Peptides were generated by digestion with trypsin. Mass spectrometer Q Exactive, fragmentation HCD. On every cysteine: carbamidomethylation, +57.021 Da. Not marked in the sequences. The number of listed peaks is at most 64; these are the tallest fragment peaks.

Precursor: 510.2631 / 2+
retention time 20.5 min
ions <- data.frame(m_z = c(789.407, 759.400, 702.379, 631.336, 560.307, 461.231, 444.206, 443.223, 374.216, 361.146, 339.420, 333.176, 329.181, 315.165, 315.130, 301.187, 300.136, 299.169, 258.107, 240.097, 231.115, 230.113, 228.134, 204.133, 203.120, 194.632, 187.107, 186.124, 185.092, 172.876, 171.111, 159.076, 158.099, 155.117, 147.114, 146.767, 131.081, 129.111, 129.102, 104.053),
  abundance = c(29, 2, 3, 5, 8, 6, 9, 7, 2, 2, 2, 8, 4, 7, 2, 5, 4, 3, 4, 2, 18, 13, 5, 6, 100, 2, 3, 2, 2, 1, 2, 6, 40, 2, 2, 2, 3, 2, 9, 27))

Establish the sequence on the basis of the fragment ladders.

For the precursor at m/z 510.2631 in charge state 2+, the neutral mass is 1018.512 Da.

Beginning at water plus a proton (19.018), read the y ions from the C-terminus:
y1 147.114: +128.096 = K
y2 204.133: +57.019 = G
y3 333.176: +129.043 = E
y4 461.231: +128.055 = Q
y5 560.307: +99.076 = V
y6 631.336: +71.029 = A
y7 702.379: +71.043 = A
y8 789.407: +87.028 = S
Last y -> MH+ (whole peptide): 230.11 = a gap, perhaps M + V

Combined: [230.11 Da]SAAVQEGK. These steps give only the mass of each gap.

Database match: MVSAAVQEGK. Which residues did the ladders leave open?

- MV: calculated 230.109, observed 230.11
Peptide mass: 1018.512 Da (calculated).

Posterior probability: 0.99
Assignments: 203.120 = a2; 789.407 = y8; 104.053 = immonium M; 231.115 = b2; 230.113 = internal SAA; 129.102 = y1-18; 444.206 = y4-17; 333.176 = y3; 560.307 = y5; 315.165 = y3-18; 443.223 = y4-18; 461.231 = y4; 204.133 = y2; 159.076 = internal SA; 631.336 = y6; 228.134 = internal VQ; 300.136 = b3-18; 329.181 = internal VSAA; 258.107 = internal QE; 299.169 = internal AVQ; 702.379 = y7; 131.081 = internal SA-28; 187.107 = y2-17; 315.130 = internal QEG; 186.124 = y2-18; 147.114 = y1; 240.097 = internal QE-18; 171.111 = internal AV